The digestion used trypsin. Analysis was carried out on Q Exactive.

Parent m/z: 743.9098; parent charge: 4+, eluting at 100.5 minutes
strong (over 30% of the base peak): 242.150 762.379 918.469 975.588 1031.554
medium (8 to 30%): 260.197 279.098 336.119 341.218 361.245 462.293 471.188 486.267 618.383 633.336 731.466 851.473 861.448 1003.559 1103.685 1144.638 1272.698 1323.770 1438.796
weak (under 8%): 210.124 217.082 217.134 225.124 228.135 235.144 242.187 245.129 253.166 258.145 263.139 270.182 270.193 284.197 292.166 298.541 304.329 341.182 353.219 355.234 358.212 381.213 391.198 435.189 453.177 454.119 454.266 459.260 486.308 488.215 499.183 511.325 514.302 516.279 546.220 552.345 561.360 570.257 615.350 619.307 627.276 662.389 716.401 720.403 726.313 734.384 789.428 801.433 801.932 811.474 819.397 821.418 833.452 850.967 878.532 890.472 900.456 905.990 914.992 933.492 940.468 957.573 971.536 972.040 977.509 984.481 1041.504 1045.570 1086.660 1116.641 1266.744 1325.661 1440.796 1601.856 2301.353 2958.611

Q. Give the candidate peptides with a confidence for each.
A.
* LRTDFEVGILQVYDGYKPFIGVTTLK	99%

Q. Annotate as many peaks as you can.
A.
mz,ion
217.08,internal TD
217.13,internal PF-CO
228.14,internal QV
235.14,internal VY-CO
242.15,internal LQ
242.19,y2-H2O
245.13,internal PF
253.17,b2-NH3
258.15,internal GVT
260.20,y2
263.14,internal VY
270.18,internal VGI
270.19,b2
279.10,internal YD
284.20,internal GIL
292.17,internal YK
336.12,internal YDG
341.22,internal LQV
355.23,internal ILQ
358.21,internal PFI
361.25,y3
391.20,internal QVY
435.19,internal VYDG
462.29,y4
486.27,b4
486.31,internal KPFI
499.18,internal YDGY
514.30,internal PFIGV
516.28,b9²⁺
552.35,y10²⁺
561.36,y5
615.35,internal PFIGVT
618.38,y6
633.34,b5
662.39,y12²⁺
731.47,y7
734.38,a6
762.38,b6
801.43,y14²⁺
801.93,y14²⁺+i
833.45,a7
850.97,y15²⁺
861.45,b7
878.53,y8
890.47,a8
900.46,b8-H2O
905.99,y16-H2O²⁺
914.99,y16²⁺
918.47,b8
957.57,y9-H2O
971.54,y17²⁺
972.04,y17²⁺+i
975.59,y9
1003.56,a9
1031.55,b9
1086.66,y10-NH3
1103.69,y10
1116.64,a10
1144.64,b10
1266.74,y11
1272.70,b11
1323.77,y12
1438.80,y13
1601.86,y14

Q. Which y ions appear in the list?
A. y2, y3, y4, y5, y6, y7, y8, y9, y10, y11, y12, y13, y14, y15, y16 and y17.

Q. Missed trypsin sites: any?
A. 1: after R2.

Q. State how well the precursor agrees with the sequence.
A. The calculated m/z equals 743.9088; accordingly, the error equals +1.4 ppm.

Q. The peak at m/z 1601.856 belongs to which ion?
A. The ion observed at m/z 1601.856 is y14. It represents the last 14 residues (YDGYKPFIGVTTLK), charge 1+.